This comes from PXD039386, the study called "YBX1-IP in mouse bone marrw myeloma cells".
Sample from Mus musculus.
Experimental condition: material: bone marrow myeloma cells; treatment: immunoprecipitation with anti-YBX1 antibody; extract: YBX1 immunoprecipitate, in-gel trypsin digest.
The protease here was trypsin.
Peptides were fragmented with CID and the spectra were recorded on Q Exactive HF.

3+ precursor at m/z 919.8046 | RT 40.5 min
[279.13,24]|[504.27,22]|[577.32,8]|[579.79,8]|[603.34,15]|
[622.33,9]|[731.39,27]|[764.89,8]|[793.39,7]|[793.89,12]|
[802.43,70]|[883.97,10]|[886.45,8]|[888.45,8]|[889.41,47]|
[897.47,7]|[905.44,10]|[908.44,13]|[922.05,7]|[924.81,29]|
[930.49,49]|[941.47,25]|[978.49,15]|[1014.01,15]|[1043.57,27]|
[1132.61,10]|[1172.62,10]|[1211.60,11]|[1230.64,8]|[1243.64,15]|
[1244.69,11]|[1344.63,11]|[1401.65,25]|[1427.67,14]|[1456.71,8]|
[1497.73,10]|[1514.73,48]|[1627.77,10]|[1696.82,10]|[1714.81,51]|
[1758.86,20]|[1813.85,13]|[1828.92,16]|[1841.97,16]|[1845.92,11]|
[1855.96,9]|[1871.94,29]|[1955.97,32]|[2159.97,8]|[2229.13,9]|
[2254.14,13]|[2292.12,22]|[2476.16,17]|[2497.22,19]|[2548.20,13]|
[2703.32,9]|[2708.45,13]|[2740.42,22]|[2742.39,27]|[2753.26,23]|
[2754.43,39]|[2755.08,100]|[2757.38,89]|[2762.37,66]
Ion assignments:
504.27: y4
603.34: y5 +V
731.39: y6 +Q
802.43: y7 +A
930.49: y8 +Q
1043.57: y9 +L
1172.62: y10 +E
1243.64: y11 +A
622.33: y11^2+
579.79: b10^2+
1401.65: b12 +DQ
1514.73: b13 +I
793.39: b14^2+ +A
1714.81: b15 +E
1955.97: b17 +LQ
978.49: b17^2+
1014.01: b18^2+ +A
2254.14: b20 +QV
1497.73: b13-17
1696.82: b15-18
905.44: b16-18^2+
2757.38: p
793.89: b14^2+ isotope
Proposed peptide: K[Carbamidomethyl]LDGETTDLQDQIAELQAQVDELK
ID confidence: 10%
Lower-ranked matches: KLDGETTD[Carbamidomethyl]LQDQIAELQAQVDELK, 10%; KLDGE[Carbamidomethyl]TTDLQDQIAELQAQVDELK, 5%
Same sequence; the site is what is uncertain.
Neutral mass: 2756.392 Da